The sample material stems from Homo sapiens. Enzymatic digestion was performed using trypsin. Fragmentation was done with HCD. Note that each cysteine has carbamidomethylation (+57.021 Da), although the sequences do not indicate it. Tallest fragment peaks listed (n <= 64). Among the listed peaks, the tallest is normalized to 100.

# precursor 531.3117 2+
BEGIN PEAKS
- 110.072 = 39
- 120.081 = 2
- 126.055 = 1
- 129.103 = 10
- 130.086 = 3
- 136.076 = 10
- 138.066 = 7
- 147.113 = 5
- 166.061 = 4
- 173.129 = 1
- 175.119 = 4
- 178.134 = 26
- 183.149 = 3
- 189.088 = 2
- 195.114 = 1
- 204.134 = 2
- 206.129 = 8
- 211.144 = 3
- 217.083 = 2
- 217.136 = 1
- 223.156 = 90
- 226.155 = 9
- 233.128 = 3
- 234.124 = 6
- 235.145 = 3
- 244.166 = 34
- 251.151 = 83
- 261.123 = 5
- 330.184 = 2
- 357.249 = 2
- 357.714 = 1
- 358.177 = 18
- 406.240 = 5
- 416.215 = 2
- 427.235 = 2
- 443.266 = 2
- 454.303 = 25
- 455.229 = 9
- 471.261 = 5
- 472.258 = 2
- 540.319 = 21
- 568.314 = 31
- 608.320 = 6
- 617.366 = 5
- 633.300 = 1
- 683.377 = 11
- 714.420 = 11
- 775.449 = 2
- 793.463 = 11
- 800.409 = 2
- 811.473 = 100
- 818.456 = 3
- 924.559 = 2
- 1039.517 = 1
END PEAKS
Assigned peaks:
147.113 → y1 +K
244.166 → y2 +P
357.249 → y3 +L
454.303 → y4 +P
617.366 → y5 +Y
714.420 → y6 +P
357.714 → y6++
811.473 → y7 +P
406.240 → y7++
924.559 → y8 +L
251.151 → b2 +HL
608.320 → b5 +PPY
818.456 → b7 +PL
129.103 → y1-H2O
130.086 → y1-NH3
226.155 → y2-H2O
223.156 → a2
183.149 → int(LP-CO)
195.114 → int(PP)
211.144 → int(LP)
233.128 → int(PY-CO)
261.123 → int(PY)
358.177 → int(PPY)
455.229 → int(PPYP)
471.261 → int(LPPY)
568.314 → int(PPYPL)
110.072 → imm. H
136.076 → imm. Y
Shortlist:
1. HLPPYPLPK | firm
Modifications: none
Mass error: +1.8 ppm
Taxon: Homo sapiens